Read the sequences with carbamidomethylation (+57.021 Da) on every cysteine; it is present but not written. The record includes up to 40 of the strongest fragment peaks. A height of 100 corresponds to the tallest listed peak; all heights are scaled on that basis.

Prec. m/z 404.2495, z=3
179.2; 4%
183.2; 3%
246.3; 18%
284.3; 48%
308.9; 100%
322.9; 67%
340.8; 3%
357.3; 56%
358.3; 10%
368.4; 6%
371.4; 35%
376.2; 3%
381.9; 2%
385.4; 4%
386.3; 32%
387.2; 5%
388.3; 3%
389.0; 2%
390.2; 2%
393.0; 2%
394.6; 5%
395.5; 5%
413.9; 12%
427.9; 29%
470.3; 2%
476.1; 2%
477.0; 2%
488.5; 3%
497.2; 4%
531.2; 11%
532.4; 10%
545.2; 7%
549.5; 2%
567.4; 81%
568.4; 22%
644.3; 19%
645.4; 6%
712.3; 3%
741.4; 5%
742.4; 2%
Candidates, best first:
1) FFHVIPIPLK (0.99)
Formula: C63H95N13O11
Precursor error: -0.6 ppm
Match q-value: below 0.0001
From protein: 39S ribosomal protein L27, mitochondrial (A0A8W8JAJ5)
Species: Magallana gigas
Fragment ions: 567.4: y5 | 322.9: b5^2 | 357.3: y3 | 284.3: y5^2 | 371.4: b6^2 | 427.9: b7^2 | 568.4: y5+i | 644.3: b5 | 531.2: b4 | 532.4: y9^2 | 358.3: y3+i | 645.4: b5+i | 741.4: b6 | 179.2: y3^2 | 340.8: y6^2 | 742.4: b6+i | 470.3: y4 | 390.2: y7^2

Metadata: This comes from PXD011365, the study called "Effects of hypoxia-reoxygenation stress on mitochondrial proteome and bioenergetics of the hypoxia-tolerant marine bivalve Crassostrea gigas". This one is from Magallana gigas. Sample conditions: material: gill mitochondria; extract: phosphoprotein-enriched mitochondrial proteins. The proteins had been digested by trypsin. Ion dissociation was performed by CID. The fragment scans are low resolution (about ±0.5 m/z).